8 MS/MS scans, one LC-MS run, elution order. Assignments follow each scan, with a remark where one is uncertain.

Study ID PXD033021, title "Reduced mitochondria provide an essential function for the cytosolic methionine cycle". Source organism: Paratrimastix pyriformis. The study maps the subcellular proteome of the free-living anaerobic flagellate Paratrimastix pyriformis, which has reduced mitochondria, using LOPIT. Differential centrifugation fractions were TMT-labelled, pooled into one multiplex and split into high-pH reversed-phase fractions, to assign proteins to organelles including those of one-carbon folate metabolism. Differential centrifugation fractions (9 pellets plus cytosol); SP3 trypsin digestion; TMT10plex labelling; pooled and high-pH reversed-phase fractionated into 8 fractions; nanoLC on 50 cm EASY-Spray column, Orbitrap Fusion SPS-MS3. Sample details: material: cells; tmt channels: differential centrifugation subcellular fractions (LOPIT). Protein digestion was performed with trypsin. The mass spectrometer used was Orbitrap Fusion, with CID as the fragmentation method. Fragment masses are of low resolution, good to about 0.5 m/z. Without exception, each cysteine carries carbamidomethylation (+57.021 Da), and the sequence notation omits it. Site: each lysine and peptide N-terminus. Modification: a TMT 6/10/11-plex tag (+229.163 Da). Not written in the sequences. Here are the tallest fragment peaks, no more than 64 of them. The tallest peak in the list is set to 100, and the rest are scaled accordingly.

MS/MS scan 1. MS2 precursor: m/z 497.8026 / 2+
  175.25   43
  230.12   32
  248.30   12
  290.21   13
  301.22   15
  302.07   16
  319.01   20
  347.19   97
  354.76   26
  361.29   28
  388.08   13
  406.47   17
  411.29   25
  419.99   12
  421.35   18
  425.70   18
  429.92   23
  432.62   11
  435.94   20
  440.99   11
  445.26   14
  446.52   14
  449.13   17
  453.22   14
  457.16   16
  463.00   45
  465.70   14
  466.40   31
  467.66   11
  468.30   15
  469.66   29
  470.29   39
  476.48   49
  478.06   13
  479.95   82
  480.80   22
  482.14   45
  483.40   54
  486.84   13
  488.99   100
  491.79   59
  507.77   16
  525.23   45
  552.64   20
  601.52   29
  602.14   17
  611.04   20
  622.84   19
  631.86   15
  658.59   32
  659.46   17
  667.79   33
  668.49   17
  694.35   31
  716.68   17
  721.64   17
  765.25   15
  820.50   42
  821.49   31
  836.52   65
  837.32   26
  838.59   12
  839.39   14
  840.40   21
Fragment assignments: y1 175.25, y4 470.29, y6 694.35, b1 301.22, b2 388.08, b3 525.23, b6 820.50, y4-NH3 453.22, precursor-H2O^2 488.99
Sequence: ASHPVVR (0.70)

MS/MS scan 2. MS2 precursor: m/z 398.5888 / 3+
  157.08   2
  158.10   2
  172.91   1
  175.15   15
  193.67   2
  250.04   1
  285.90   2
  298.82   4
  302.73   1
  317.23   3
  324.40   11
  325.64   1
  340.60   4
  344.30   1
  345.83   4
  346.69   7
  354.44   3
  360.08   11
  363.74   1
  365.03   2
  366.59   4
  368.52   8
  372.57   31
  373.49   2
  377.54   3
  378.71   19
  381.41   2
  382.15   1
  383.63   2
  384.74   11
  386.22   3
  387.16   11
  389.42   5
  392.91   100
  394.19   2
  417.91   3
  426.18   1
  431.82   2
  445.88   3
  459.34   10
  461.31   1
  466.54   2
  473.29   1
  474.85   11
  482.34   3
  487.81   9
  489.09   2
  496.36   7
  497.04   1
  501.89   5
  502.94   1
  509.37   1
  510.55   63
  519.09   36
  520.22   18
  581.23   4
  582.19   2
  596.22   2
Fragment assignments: y1 175.15, y3 360.08, y4 459.34, y5^2 298.82, b1 386.22, b4^2 368.52, b5^2 417.91, b6^2 474.85, b7^2 510.55, y1-NH3 158.10, b2-NH3 482.34, precursor-H2O^3 392.91
Sequence: RIVHVNAR (0.55)

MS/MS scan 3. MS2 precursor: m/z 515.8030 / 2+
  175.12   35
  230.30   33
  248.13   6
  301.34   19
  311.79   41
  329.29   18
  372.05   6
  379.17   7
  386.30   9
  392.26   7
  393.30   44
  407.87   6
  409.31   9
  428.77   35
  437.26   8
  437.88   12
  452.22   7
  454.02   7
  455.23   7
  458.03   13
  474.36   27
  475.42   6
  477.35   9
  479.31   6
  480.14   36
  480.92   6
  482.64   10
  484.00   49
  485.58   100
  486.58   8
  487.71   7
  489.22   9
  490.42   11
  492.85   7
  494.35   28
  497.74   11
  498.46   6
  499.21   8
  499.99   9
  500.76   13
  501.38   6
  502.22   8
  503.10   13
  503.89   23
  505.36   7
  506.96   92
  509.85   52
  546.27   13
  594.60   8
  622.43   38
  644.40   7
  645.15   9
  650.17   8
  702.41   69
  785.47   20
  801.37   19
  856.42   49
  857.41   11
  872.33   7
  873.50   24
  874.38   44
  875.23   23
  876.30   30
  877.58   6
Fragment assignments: y1 175.12, y3 409.31, y4 546.27, y6 702.41, b1 329.29, b2 386.30, b4 622.43, b4^2 311.79, b5 785.47, b5^2 393.30, b6 856.42, b6^2 428.77, y3-NH3 392.26, a1 301.34, precursor-H2O^2 506.96, b6 iso1 857.41
Sequence: VGVHYAR (0.90)
Precursor mass error: -0.8 ppm
Matched intensity: 40%
Species: Paratrimastix pyriformis

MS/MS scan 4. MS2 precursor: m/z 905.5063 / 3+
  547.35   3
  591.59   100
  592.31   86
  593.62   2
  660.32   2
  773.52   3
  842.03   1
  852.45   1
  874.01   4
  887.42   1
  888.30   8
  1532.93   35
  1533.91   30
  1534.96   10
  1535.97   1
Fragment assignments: no assignments
Sequence: unidentified

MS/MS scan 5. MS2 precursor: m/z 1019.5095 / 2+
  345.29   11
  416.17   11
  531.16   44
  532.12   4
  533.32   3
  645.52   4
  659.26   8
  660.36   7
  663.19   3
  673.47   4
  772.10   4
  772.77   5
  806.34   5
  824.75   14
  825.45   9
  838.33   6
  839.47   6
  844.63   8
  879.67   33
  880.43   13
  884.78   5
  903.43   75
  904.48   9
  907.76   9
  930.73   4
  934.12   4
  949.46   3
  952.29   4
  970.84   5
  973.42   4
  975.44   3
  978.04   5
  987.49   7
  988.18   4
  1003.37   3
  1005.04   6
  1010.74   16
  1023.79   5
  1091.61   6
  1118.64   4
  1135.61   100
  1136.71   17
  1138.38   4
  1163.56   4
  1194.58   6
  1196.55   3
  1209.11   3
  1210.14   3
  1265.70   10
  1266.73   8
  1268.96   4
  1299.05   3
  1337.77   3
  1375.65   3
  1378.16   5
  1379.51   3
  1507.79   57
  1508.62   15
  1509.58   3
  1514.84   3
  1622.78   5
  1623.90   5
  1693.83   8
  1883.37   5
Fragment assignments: no assignments
Sequence: none found

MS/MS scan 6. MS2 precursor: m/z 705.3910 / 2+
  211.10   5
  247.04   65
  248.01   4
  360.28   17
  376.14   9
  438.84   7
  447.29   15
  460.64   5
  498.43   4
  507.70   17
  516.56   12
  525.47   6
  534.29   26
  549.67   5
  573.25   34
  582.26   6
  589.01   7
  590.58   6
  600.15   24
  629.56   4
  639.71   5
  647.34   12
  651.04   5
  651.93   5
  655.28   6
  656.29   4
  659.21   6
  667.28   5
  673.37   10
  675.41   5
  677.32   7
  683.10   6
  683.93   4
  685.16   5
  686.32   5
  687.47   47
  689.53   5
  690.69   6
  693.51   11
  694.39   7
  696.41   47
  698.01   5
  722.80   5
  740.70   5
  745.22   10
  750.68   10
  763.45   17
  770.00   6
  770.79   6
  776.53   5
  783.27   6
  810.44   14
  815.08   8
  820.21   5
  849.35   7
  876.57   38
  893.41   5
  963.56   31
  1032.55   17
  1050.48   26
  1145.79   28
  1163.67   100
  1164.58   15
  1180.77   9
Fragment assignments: no assignments
Sequence: not identified

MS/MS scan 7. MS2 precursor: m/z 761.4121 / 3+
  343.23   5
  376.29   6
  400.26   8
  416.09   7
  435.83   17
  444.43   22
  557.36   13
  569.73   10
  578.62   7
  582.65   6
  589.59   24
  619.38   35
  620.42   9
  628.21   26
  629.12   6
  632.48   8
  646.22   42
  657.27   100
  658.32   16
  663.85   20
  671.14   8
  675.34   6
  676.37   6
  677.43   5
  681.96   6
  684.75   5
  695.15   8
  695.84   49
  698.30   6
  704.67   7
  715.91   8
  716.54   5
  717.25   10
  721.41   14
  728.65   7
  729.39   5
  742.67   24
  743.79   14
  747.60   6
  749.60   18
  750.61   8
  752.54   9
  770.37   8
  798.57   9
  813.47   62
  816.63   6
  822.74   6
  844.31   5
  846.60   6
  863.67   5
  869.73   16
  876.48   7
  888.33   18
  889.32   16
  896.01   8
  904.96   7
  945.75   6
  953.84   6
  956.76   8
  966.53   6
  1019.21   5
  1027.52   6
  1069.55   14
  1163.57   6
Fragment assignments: y4 416.09, y7 657.27, y8 770.37, y11 1027.52, b1 343.23, b6 869.73, b8 1069.55, b10^2 628.21, b11^2 663.85, b12^2 721.41, b14^2 813.47, b10-H2O^2 619.38, y7 iso1 658.32
Sequence: LVENAIAESVADALPGSPSGR (0.90)
Precursor mass error: +1.2 ppm
Matched intensity: 39%
Species: Paratrimastix pyriformis

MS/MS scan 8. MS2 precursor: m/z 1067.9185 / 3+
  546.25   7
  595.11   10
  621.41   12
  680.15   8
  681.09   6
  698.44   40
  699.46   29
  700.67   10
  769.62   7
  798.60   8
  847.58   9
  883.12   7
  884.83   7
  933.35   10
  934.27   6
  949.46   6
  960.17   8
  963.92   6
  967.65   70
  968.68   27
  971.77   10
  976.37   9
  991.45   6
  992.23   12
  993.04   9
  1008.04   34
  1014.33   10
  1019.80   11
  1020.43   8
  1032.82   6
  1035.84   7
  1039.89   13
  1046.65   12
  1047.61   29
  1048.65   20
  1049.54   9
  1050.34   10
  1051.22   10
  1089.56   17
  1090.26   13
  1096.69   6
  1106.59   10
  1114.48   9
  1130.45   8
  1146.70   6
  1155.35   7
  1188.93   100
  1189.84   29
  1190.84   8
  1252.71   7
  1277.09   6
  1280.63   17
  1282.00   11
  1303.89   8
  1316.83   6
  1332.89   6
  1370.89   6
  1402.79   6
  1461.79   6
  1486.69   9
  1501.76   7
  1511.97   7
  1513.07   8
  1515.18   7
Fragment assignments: y6 698.44, y7 769.62, y9 967.65, y12 1402.79, y19^2 1106.59, b3 621.41, b6 933.35, b8 1089.56, b9 1188.93, b9^2 595.11, b12 1511.97, b20^2 1252.71, b15-H2O^2 971.77, a11 1370.89, b6 iso1 934.27, y9 iso1 968.68, b9 iso1 1189.84, b12 iso1 1513.07
Sequence: DYLIAQGVVPLLCQCFQPTAPLSLLR (0.90)
Precursor mass error: +1.4 ppm
Matched intensity: 45%
Species: Paratrimastix pyriformis